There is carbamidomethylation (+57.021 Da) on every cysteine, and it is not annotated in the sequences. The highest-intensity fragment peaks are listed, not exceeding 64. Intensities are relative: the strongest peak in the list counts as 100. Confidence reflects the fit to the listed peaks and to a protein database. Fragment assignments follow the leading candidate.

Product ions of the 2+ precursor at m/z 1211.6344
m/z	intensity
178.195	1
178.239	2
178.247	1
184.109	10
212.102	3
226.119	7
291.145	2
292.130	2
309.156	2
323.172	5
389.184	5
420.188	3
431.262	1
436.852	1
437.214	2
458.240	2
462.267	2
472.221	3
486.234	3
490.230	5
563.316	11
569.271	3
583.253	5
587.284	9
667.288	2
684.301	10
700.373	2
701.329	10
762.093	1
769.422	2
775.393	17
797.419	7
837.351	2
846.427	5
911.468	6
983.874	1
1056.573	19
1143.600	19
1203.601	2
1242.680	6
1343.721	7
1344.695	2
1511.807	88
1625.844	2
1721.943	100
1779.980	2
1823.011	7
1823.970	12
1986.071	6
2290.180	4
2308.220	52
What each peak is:
- a2, 184.109
- b2, 212.102
- internal PQ, 226.119
- b3-H2O, 291.145
- b3-NH3, 292.130
- b3, 309.156
- internal PPQ, 323.172
- internal PQY, 389.184
- b4-NH3, 420.188
- b4, 437.214
- y4, 462.267
- internal PPQY, 486.234
- internal PQYT, 490.230
- y5, 563.316
- b5-NH3, 583.253
- internal PPQYT, 587.284
- b6-NH3, 684.301
- b6, 701.329
- y7, 775.393
- y8, 846.427
- b8, 911.468
- y10, 1056.573
- y11, 1143.600
- y12, 1242.680
- y13, 1343.721
- y15, 1511.807
- y17, 1721.943
- y18, 1823.011
- y19, 1986.071
- y22-H2O, 2290.180
- y22, 2308.220
Sequence: NPPQYTPIPATVSPLAPDTTVSR [99%]
Chemical formula: C108H172N28O35 | Monoisotopic mass: 2421.2540 Da | Error: +0.1 ppm | Intensity explained: 89% | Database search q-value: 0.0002 | From protein: Transmembrane GTPase Marf (LOC113504448, A0A7E5WP95) | Location: 575-597 | Species: Trichoplusia ni | Precursor neutral mass: 2421.254 Da | Residues whose order the peaks leave open: P7-I8, P9-A10, P14-L15, P17-D18, T20-R23

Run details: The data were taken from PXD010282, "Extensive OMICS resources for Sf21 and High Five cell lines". The study covers Spodoptera frugiperda and Trichoplusia ni. Conditions of this sample: strain: High Five; material: cells; extract: tryptic peptides, high pH reversed-phase prefractionated; method: MaxQuant Andromeda peak list, HCD FTMS. For digestion, trypsin was used. The software merged each recognised isotope cluster into one peak at charge 1.